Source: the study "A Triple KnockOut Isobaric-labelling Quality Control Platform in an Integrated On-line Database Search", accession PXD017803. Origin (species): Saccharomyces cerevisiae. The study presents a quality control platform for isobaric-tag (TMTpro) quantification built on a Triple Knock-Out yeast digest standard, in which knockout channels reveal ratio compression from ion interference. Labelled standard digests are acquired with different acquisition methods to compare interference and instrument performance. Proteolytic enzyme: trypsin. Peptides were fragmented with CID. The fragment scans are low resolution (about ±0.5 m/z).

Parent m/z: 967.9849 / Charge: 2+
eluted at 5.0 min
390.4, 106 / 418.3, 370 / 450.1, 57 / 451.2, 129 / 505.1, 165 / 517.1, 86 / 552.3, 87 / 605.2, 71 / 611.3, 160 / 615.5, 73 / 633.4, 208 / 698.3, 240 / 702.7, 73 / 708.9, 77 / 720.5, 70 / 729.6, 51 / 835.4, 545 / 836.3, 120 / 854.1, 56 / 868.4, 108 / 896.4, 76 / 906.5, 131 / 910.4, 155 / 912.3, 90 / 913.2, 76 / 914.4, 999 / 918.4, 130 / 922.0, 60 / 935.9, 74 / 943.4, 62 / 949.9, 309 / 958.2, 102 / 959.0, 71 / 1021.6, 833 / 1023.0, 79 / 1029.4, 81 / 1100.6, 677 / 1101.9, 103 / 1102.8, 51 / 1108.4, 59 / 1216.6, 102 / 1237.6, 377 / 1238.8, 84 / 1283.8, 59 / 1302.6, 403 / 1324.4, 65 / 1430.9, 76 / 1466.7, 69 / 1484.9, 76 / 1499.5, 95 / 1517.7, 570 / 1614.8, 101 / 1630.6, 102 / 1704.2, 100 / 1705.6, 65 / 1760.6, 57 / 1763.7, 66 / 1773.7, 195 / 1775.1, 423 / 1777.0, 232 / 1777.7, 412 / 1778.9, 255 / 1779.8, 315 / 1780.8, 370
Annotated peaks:
451.2  y1 +K[+304.2054]
611.3  y2 +C[+57.0215]
698.3  y3 +S
914.4  y5 +SE
1029.4  y6 +D
1100.6  y7 +A
1302.6  y9 +SD
1517.7  y11 +SQ
418.3  b1 +[+304.2054]-I
505.1  b2 +S
633.4  b3 +Q
720.5  b4 +S
835.4  b5 +D
906.5  b6 +A
1021.6  b7 +D
1108.4  b8 +S
1237.6  b9 +E
1324.4  b10 +S
1484.9  b11 +C[+57.0215]
896.4  y5-H2O
1499.5  y11-H2O
615.5  b3-H2O
1466.7  b11-H2O
390.4  a1
605.2  a3
836.3  b5 isotope
1238.8  b9 isotope
Ranked matches:
1) [+304.2054]-ISQSDADSESC[+57.0215]K[+304.2054]	secure
Elemental formula: C64[13C]14H131N21[15N]2O31S
Calculated monoisotopic mass: 1933.9512 Da
Precursor error: +2.1 ppm
Share of listed intensity explained: 58%
Bond coverage: 11 of 11
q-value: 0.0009
Protein: Peroxiredoxin AHP1 (AHP1, P38013)
Cleavage: one end was not made by the enzyme
Residues whose order the peaks leave open: none